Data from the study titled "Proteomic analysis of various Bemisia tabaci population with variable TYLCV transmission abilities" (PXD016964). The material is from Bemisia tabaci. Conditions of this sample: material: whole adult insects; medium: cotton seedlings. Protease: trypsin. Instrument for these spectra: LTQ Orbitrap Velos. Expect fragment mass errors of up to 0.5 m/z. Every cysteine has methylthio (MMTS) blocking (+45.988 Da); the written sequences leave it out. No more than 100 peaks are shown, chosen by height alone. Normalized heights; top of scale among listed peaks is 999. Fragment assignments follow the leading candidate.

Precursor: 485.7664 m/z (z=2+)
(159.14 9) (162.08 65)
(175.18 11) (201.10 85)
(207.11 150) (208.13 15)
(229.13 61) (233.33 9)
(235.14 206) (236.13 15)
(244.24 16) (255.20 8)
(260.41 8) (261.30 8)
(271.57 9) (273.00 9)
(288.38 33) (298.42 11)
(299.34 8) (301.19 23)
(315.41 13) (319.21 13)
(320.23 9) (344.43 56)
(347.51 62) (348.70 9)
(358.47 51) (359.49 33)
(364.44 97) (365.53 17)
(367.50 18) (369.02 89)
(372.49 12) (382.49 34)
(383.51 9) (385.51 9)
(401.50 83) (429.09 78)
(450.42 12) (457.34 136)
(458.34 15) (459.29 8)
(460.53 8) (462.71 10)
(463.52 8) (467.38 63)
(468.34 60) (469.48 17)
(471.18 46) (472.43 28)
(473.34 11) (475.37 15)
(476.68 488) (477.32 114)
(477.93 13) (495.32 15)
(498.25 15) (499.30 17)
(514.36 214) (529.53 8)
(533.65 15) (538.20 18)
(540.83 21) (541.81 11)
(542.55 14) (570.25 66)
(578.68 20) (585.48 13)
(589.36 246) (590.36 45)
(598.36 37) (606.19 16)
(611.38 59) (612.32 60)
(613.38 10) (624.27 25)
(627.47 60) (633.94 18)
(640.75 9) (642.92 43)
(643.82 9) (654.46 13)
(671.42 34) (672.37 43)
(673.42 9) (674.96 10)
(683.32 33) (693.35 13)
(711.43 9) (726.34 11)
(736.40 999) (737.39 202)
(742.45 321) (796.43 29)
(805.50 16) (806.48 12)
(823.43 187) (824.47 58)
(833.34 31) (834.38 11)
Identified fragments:
a2	207.11
b2	235.14
y6 2+	369.02
prec-H2O 2+	476.68
y5	589.36
y5 M+1	590.36
b5	624.27
a6	683.32
y6	736.40
y6 M+1	737.39
a7	796.43
y7	823.43
b7	824.47
Sequence: FSFLESLK
Match confidence: 0.99
Calculated mass: 969.5171 Da | Precursor error: +1.1 ppm | Cleavages seen: 5 of 7 | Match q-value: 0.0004 | Neutral mass: 969.518 Da | Order not shown by the fragments: L4-E5, S6-L7